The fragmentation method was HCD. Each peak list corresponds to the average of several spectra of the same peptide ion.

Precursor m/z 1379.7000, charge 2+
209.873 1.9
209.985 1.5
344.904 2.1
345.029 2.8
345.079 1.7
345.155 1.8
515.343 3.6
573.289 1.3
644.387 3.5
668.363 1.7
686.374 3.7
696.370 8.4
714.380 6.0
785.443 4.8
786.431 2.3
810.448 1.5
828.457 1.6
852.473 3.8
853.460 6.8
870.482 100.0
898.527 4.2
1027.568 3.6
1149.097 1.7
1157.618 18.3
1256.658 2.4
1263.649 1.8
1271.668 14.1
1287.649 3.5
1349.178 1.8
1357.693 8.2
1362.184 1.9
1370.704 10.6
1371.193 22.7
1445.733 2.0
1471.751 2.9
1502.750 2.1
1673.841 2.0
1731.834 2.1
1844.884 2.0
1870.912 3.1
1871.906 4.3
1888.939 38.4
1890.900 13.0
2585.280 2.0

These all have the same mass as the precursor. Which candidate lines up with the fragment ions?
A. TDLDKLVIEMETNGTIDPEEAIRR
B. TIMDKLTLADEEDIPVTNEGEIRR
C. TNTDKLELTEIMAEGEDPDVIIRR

Chosen: A (TDLDKLVIEMETNGTIDPEEAIRR).

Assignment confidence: 99%
Annotated peaks: 515.343 -> y4 | 644.387 -> y5 | 870.482 -> y7 | 1256.658 -> y11 | 1370.704 -> y12 | 1471.751 -> y13 | 1731.834 -> y15 | 1157.618 -> y20^2 | 1271.668 -> y22^2 | 573.289 -> b5 | 686.374 -> b6 | 785.443 -> b7 | 898.527 -> b8 | 1027.568 -> b9 | 1287.649 -> b11 | 1502.750 -> b13 | 1888.939 -> b17 | 852.473 -> y7-H2O | 853.460 -> y7-NH3 | 1149.097 -> y20-NH3^2 | 668.363 -> b6-H2O | 1870.912 -> b17-H2O | 1871.906 -> b17-NH3 | 1371.193 -> p-NH3^2 | 696.370 -> internal PEEAIR